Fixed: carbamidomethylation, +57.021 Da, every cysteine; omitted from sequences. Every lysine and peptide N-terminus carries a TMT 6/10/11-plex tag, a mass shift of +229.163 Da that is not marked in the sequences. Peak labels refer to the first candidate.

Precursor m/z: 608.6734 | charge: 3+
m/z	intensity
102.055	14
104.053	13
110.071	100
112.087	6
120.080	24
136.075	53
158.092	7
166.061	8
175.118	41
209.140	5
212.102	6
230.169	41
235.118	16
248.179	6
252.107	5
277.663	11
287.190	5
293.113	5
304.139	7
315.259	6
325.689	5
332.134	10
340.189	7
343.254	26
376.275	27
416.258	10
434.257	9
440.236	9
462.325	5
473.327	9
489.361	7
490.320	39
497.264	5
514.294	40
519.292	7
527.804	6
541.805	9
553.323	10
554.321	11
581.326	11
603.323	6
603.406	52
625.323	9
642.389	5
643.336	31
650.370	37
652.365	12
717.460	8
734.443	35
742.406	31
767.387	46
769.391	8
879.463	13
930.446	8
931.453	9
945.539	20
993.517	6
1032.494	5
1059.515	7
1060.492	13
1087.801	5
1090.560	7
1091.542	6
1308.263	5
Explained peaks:
175.118	y1
514.294	y4
643.336	y5
742.406	y6
879.463	y7
440.236	y7++
993.517	y8
497.264	y8++
1090.560	y9
343.254	b1
490.320	b2
603.406	b3
734.443	b4
945.539	b6
541.805	b7++
158.092	y1-NH3
625.323	y5-H2O
315.259	a1
462.325	a2
212.102	PN internal
252.107	NH internal
102.055	imm E
104.053	imm M
110.071	imm H
112.087	imm R-NH3
120.080	imm F
230.169	tag ion
Peptide: IFIMPNHVEPLER
Probability correct: 99%
Molecular formula: C81[13C]4H135N20[15N]O21S
Intensity explained: 59%
Bond coverage: 10 of 12
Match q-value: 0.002
Protein match: Serpin H1 (SERPINH1, P13731)
Position in protein: 255-267
Taxon: Gallus gallus
Neutral mass: 1822.998 Da
Stretches of unproven order: P10-E12

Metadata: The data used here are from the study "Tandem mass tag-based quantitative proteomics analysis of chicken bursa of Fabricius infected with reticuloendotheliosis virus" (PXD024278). Sample organism: Gallus gallus. The proteins underwent trypsin digestion. Instrument: Q Exactive Plus, HCD.